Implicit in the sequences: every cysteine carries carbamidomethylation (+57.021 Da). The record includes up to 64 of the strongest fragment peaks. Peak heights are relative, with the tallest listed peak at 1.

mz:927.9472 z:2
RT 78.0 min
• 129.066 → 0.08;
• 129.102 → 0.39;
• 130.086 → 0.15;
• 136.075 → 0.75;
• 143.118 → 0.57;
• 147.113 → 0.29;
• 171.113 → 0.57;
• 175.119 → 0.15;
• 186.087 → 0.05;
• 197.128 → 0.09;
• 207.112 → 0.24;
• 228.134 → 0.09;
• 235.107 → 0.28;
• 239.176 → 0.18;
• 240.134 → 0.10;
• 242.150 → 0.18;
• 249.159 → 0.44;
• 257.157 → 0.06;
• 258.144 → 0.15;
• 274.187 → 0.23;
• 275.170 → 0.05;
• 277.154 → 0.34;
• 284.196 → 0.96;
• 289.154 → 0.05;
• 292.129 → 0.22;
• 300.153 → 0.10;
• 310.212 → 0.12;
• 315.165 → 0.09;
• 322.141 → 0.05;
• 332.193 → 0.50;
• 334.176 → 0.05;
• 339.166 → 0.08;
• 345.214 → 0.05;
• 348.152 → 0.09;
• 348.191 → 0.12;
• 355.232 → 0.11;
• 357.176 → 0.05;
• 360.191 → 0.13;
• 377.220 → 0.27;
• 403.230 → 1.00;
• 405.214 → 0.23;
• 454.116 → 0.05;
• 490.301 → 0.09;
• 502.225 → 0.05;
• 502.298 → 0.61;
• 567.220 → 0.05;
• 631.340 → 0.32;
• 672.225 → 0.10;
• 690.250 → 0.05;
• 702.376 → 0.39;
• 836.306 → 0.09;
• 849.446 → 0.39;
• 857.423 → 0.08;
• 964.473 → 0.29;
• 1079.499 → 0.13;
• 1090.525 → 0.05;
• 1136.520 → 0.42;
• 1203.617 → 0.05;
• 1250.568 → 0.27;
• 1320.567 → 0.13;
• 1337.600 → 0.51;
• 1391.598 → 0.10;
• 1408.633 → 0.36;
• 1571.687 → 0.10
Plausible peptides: {"GIIYASNGDDFAEVAGQK": "near certain"}
Mods: none; Monoisotopic mass: 1853.8796 Da; Mass error: +0.2 ppm
Assignments: internal AG 129.066, y1-H2O 129.102, y1-NH3 130.086, Imm-Y 136.075, a2 143.118, y1 147.113, b2 171.113, internal GQ 186.087, internal YA-CO 207.112, internal VAG 228.134, internal YA 235.107, internal IY-CO 249.159, y2-NH3 258.144, y2 275.170, internal IY 277.154, b3 284.196, internal AEV 300.153, y3-NH3 315.165, internal YAS 322.141, y3 332.193, internal FAE 348.152, internal IYA 348.191, internal EVAG 357.176, y4 403.230, y5 502.298, y6 631.340, y7 702.376, y8 849.446, y9 964.473, y10 1079.499, y11 1136.520, y12 1250.568, y13-NH3 1320.567, y13 1337.600, y14-NH3 1391.598, y14 1408.633, y15 1571.687

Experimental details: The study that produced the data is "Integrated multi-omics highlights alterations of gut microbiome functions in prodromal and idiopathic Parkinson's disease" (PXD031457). Sample conditions: organism: human gut metagenome; material: feces. Cleaved with trypsin. What were the spectra measured on? Q Exactive HF.